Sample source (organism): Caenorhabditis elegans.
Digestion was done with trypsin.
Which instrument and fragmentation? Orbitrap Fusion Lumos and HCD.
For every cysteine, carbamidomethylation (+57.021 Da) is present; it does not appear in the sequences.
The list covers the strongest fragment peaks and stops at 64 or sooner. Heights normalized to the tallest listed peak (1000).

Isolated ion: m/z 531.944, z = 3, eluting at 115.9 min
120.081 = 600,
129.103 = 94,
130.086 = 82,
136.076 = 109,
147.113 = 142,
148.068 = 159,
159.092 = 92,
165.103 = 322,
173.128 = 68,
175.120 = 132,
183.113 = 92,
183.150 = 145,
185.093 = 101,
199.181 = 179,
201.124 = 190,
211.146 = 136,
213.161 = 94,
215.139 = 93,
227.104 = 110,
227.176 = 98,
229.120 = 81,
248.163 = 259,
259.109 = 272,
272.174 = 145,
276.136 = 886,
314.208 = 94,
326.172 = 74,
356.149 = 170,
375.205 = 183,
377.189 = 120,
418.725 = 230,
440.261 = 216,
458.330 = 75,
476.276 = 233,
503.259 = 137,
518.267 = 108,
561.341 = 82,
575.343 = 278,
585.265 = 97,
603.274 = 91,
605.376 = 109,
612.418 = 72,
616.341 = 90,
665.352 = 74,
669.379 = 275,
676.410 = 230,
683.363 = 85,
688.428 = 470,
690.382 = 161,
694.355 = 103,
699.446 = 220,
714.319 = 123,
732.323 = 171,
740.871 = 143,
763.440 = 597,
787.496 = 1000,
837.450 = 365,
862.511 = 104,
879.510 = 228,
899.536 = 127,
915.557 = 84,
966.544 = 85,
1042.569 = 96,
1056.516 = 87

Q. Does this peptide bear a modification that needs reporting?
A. Yes, the peptide carries oxidation on M10.

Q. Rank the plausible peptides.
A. QFTPEEVSAM(ox)VLVK
Confidence: 0.99
Close rivals: none found

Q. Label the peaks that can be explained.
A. 120.081 (imm F); 129.103 (y(1)-H2O); 130.086 (y(1)-NH3); 147.113 (y(1)); 259.109 (b(2)-NH3); 276.136 (b(2)); 356.149 (int(PEE)); 377.189 (b(3)); 458.330 (y(4)); 585.265 (b(5)-H2O); 603.274 (b(5)); 605.376 (y(5)); 676.410 (y(6)); 699.446 (y(7)-CH4SO); 714.319 (b(6)-H2O); 732.323 (b(6)); 763.440 (y(7)); 862.511 (y(8))

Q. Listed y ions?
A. y1, y4, y5, y6, y7 and y8.